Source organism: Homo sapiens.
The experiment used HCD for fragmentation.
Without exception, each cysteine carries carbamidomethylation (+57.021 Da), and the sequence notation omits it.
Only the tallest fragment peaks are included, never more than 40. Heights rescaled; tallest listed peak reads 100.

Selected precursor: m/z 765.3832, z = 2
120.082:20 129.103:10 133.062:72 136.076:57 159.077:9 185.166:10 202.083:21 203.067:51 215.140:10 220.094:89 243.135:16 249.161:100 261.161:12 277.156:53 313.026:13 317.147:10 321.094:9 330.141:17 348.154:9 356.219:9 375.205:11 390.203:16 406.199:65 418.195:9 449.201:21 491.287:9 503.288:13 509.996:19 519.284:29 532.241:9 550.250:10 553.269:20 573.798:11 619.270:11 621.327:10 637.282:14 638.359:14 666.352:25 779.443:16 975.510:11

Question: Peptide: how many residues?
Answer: Number of residues: 14.

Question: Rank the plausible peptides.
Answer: {"YIELFLNSTTGASN": "very high"}

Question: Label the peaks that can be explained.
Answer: {"120.082": "immonium F", "133.062": "y1", "136.076": "immonium Y", "159.077": "int(TG)", "202.083": "y2-H2O", "203.067": "y2-NH3", "215.140": "int(IE-CO)", "220.094": "y2", "243.135": "int(IE)", "249.161": "a2", "261.161": "int(LF)", "277.156": "b2", "317.147": "int(TGAS)", "330.141": "y4-H2O", "348.154": "y4", "356.219": "int(IEL)", "375.205": "int(FLN)", "390.203": "int(ELF)", "406.199": "b3", "449.201": "y5", "491.287": "a4", "503.288": "int(IELF)", "519.284": "b4", "532.241": "y6-H2O", "550.250": "y6", "619.270": "y7-H2O", "637.282": "y7", "638.359": "a5", "666.352": "b5", "779.443": "b6"}

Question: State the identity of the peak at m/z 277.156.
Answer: You are looking at b2 at m/z 277.156, which corresponds to the first 2 residues (YI), charge 1+.

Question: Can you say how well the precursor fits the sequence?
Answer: Theory gives m/z 765.3777; the error is then +7.1 ppm.

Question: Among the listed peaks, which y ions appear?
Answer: y1, y2, y4, y5, y6 and y7.

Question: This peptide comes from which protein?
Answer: Heterogeneous nuclear ribonucleoprotein F (HNRNPF, P52597), residues 356 to 369.